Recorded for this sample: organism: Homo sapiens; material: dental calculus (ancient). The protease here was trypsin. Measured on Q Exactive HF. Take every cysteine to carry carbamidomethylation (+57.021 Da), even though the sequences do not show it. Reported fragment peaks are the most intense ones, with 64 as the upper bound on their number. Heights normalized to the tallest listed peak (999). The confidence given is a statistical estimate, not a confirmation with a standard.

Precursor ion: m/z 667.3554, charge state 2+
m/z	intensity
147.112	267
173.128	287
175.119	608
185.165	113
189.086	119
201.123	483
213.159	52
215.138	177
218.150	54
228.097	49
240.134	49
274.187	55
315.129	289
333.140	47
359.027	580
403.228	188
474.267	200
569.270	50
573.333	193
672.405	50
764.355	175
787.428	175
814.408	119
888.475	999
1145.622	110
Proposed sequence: TSGSITDVVAGQAK
Certainty: confident, 99%
Modified residues: none
Elemental formula: C55H96N16O22
Monoisotopic mass: 1332.6885 Da
Precursor mass error: +5.8 ppm
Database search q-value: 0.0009
Stretches of unproven order: T1-S2, G3-S4, G11-Q12
Assignments:
- y(1), 147.112
- b(2), 189.086
- y(2)-NH3, 201.123
- int IT, 215.138
- y(2), 218.150
- b(3)-H2O, 228.097
- b(4)-H2O, 315.129
- b(4), 333.140
- y(4), 403.228
- y(5), 474.267
- y(6), 573.333
- y(7), 672.405
- y(8), 787.428
- y(9), 888.475
- y(12), 1145.622